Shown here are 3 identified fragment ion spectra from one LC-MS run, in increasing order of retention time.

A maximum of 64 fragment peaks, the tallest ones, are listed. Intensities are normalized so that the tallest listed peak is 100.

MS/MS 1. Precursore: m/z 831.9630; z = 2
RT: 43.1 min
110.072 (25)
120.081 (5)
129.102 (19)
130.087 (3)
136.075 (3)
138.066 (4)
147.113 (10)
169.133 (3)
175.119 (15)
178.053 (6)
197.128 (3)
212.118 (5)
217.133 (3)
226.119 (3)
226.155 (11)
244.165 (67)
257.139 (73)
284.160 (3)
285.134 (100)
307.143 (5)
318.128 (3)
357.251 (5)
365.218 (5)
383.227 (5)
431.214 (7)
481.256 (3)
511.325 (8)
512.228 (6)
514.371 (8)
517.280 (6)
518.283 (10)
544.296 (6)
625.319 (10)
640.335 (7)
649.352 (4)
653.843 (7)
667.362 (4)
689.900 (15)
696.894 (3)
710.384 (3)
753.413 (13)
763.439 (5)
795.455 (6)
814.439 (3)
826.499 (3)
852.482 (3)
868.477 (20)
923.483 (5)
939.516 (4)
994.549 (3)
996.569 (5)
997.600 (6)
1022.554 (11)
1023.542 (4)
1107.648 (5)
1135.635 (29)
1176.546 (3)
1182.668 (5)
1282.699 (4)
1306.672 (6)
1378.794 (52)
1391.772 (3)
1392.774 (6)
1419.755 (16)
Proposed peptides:
1) HFPVSVKPGEEVIPK (confidence 99%)
Mass error: -1.6 ppm
Measured neutral mass: 1661.911 Da
Fragment ions: {"immonium H": 110.072, "immonium F": 120.081, "y1-18": 129.102, "y1-17": 130.087, "y1": 147.113, "internal PV-28": 169.133, "internal PV": 197.128, "y2-18": 226.155, "y2": 244.165, "a2": 257.139, "internal PVS": 284.160, "b2": 285.134, "y3": 357.251, "internal PVSV": 383.227, "b4": 481.256, "internal PVSVK": 511.325, "internal PGEEVI": 625.319, "b6-18": 649.352, "b12^2+": 653.843, "b6": 667.362, "y13^2+": 689.900, "b13^2+": 710.384, "y7-18": 753.413, "y14^2+": 763.439, "b7": 795.455, "y8": 868.477, "y9": 996.569, "y11": 1182.668, "b12": 1306.672, "y13": 1378.794, "a13": 1391.772, "b13": 1419.755}

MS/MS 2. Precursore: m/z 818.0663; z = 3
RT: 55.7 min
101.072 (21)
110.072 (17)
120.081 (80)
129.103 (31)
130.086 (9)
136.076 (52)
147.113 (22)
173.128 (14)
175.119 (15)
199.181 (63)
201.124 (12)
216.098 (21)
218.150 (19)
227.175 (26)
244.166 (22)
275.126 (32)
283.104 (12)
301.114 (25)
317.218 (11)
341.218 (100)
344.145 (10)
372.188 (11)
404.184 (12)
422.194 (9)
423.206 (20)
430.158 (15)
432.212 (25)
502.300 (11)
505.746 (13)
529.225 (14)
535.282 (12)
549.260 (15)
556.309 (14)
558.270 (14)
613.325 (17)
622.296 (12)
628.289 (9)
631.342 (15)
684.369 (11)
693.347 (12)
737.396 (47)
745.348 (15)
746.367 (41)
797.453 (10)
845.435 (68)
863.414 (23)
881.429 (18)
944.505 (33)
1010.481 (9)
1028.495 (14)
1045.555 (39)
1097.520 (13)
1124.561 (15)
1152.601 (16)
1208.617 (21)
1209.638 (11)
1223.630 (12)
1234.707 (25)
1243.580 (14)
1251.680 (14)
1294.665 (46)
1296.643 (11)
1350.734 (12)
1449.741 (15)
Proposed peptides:
1) HHFLGTSTFSQYTVVDENAVAK at M+1 (confidence 90%)
Measured neutral mass: 2451.177 Da (M+1 peak)
Fragment ions: {"immonium Q": 101.072, "immonium H": 110.072, "immonium F": 120.081, "y1-18": 129.103, "y1-17": 130.086, "immonium Y": 136.076, "y1": 147.113, "y2-17": 201.124, "internal SQ": 216.098, "y2": 218.150, "b2": 275.126, "y3": 317.218, "internal VDE": 344.145, "b3-18": 404.184, "b3": 422.194, "internal DENA": 430.158, "b8-18^2+": 432.212, "y5": 502.300, "b9-18^2+": 505.746, "b4": 535.282, "b10-18^2+": 549.260, "b10^2+": 558.270, "y6-18": 613.325, "b11^2+": 622.296, "y6": 631.342, "b6": 693.347, "b13-18^2+": 745.348, "y7": 746.367, "y8": 845.435, "b8-18": 863.414, "b8": 881.429, "y9": 944.505, "b9-18": 1010.481, "b9": 1028.495, "y10": 1045.555, "b10-18": 1097.520, "y11": 1208.617, "b11": 1243.580}

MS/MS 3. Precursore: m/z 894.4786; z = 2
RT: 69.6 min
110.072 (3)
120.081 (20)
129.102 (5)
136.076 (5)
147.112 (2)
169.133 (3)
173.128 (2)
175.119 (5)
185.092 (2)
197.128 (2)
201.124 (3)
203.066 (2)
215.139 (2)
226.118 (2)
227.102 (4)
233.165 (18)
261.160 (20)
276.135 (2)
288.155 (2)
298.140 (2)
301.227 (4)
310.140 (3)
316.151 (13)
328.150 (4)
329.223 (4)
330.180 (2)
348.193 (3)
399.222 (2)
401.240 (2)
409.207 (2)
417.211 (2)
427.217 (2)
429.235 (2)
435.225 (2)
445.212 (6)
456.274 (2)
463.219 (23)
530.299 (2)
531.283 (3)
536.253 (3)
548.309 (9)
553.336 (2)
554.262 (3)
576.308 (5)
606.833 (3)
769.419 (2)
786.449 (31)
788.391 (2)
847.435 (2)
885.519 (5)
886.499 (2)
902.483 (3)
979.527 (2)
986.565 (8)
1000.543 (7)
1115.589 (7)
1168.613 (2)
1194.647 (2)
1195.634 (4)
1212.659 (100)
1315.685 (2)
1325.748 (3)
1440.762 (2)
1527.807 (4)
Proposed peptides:
1) FLSDIPETVPLSTVNR (confidence 99%)
Mass error: -2.2 ppm
Measured neutral mass: 1786.943 Da
Fragment ions: {"immonium F": 120.081, "internal VP-28": 169.133, "internal LS-28": 173.128, "y1": 175.119, "internal VP": 197.128, "internal LS": 201.124, "internal SD": 203.066, "internal PE": 227.102, "a2": 233.165, "b2": 261.160, "internal STV": 288.155, "internal LSD-18": 298.140, "internal PET-18": 310.140, "internal LSD": 316.151, "internal PET": 328.150, "b3-18": 330.180, "b3": 348.193, "internal PLST": 399.222, "internal LSTV": 401.240, "internal PETV": 427.217, "internal LSDI": 429.235, "a4": 435.225, "b4-18": 445.212, "b4": 463.219, "a5": 548.309, "b5": 576.308, "y11^2+": 606.833, "y7-17": 769.419, "y7": 786.449, "y8": 885.519, "y9": 986.565, "b11-18": 1194.647, "y11-17": 1195.634, "b11": 1212.659, "y12": 1325.748, "y13": 1440.762, "y14": 1527.807}

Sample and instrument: The material is from Homo sapiens. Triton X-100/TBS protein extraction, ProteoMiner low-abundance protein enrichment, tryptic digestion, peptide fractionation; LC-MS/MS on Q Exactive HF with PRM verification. The sample: material: liver tissue; method: LC-MS/MS, Q Exactive HF. Fragment ions were generated by HCD.